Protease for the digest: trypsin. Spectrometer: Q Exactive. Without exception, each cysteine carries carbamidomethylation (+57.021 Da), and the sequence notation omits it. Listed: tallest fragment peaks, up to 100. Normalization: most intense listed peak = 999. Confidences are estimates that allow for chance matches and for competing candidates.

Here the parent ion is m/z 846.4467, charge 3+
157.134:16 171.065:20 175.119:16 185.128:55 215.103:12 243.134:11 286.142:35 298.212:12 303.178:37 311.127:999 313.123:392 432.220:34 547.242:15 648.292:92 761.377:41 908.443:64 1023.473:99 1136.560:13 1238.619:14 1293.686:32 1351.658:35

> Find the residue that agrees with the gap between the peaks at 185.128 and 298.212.
The observed gap, 113.084, agrees with the residue mass of leucine or isoleucine (L/I), 113.084.

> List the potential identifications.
{"IALYGTVLELLNTLDFLTDEQR": "90%"}

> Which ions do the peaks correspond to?
175.119: y1
303.178: y2
432.220: y3
547.242: y4
648.292: y5
761.377: y6
908.443: y7
1023.473: y8
1136.560: y9
1351.658: y11
185.128: b2
298.212: b3
157.134: a2

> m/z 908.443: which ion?
The peak at m/z 908.443 belongs to y7, i.e. the last 7 residues (FLTDEQR), charge 1+.